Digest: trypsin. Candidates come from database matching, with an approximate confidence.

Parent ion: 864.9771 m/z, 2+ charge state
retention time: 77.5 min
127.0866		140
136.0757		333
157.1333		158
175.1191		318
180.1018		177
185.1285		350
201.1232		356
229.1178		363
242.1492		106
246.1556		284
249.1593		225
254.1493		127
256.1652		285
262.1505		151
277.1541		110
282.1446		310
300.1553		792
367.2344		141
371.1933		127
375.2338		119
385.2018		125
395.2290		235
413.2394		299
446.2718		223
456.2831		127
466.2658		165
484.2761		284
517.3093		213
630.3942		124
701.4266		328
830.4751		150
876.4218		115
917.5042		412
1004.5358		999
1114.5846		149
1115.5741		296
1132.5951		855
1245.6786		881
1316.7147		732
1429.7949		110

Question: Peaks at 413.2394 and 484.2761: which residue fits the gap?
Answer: With a residue mass of 71.0371, alanine (A) matches the gap of 71.0367.

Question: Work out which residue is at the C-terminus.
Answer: Arginine (R).

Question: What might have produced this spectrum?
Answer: EVALALQSSEALAALSR
P(correct): 99%

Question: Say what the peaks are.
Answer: 157.1333 (AL-CO internal); 175.1191 (y1); 185.1285 (AL internal); 201.1232 (a2); 229.1178 (b2); 242.1492 (LQ internal); 256.1652 (ALA internal); 262.1505 (y2); 282.1446 (b3-H2O); 300.1553 (b3); 375.2338 (y3); 395.2290 (b4-H2O); 413.2394 (b4); 446.2718 (y4); 456.2831 (a5); 466.2658 (b5-H2O); 484.2761 (b5); 517.3093 (y5); 630.3942 (y6); 701.4266 (y7); 830.4751 (y8); 917.5042 (y9); 1004.5358 (y10); 1114.5846 (y11-H2O); 1115.5741 (y11-NH3); 1132.5951 (y11); 1245.6786 (y12); 1316.7147 (y13); 1429.7949 (y14)